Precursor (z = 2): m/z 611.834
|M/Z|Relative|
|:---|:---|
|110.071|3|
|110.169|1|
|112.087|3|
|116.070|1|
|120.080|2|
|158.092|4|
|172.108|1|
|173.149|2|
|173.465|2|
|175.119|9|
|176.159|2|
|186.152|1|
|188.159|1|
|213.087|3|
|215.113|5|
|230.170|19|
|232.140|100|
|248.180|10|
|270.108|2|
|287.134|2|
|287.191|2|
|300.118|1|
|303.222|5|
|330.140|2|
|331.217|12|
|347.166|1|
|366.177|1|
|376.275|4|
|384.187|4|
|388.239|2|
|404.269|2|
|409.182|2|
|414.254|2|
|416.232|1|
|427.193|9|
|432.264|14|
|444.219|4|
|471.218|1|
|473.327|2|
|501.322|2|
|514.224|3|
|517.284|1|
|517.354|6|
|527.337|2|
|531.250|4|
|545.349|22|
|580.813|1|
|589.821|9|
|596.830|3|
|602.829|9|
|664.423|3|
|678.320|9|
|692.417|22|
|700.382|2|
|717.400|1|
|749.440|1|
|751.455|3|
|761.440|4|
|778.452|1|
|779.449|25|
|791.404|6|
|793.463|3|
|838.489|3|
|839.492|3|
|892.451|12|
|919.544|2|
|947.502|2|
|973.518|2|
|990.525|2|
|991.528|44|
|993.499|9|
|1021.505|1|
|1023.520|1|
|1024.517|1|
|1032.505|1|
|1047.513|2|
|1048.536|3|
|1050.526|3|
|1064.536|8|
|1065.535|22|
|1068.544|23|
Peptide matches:
1. (tmt)-TTIFSPDGR, probability 0.99
Chemical formula: C51[13C]4H88N13[15N]O17 | Calculated mass: 1221.6556 Da | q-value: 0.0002 | Protein's organism: Chaetomium thermophilum | Precursor neutral mass: 1221.653 Da
Fragment ions: imm. R-NH3 (112.087), imm. F (120.080), y1-NH3 (158.092), y1 (175.119), int(PD) (213.087), y2-NH3 (215.113), tag ion (230.170), y2 (232.140), int(PDG) (270.108), int(SPD) (300.118), a1 (303.222), y3-NH3 (330.140), b1 (331.217), y3 (347.166), a2 (404.269), b2-H2O (414.254), y4-NH3 (427.193), b2 (432.264), y4 (444.219), y5-NH3 (514.224), a3 (517.354), b3-H2O (527.337), y5 (531.250), b3 (545.349), p-H2O²⁺ (602.829), a4 (664.423), y6 (678.320), b4 (692.417), a5 (751.455), b5-H2O (761.440), b5 (779.449), y7 (791.404), y8 (892.451), b7-H2O (973.518), b7 (991.528)

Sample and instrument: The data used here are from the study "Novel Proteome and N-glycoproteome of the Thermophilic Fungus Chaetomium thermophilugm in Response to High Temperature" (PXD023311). organism=Thermochaetoides thermophila. Sample conditions: strain: CGMCC 3.17990; material: mycelium; medium: CCM medium; time: 3 days growth; temperature: 30, 50 and 55 °C mixed in one TMT set; fraction: 10. Peptides were generated by digestion with trypsin. Acquisition details: instrument Q Exactive Plus, fragmentation HCD.